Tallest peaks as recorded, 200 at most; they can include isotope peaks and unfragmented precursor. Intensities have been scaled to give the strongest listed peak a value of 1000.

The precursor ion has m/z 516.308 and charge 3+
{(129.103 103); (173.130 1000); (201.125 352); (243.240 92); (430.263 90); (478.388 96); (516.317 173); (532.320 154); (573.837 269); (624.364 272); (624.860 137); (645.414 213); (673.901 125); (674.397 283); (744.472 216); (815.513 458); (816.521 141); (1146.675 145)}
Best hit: SLVTSMLAVLTQRK 0.99
Modifications: none | Share of listed intensity explained: 83% | Backbone bonds with an ion: 7 of 13 | Neutral mass: 1545.902 Da | Stretches of unproven order: S1-L2, S5-L7, T11-K14
Ions assigned: 532.320 = y4, 645.414 = y5, 744.472 = y6, 815.513 = y7, 1146.675 = y10, 573.837 = y10^2, 624.364 = y11^2, 673.901 = y12^2, 201.125 = b2, 129.103 = y1-18, 173.130 = a2, 624.860 = y11^2 isotope, 816.521 = y7 isotope

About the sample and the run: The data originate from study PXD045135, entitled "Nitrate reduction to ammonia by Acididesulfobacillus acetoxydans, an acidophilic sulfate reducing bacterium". Species sampled: Acididesulfobacillus acetoxydans. Sample conditions: strain: DSM 29876; material: cells; medium: anoxic basal medium with glycerol and yeast extract; time: mid-exponential phase; treatment: nitrate as electron acceptor (20 mM nitrate). Digestion enzyme: trypsin. Peptides were fragmented with HCD and the spectra were recorded on Orbitrap Exploris 480.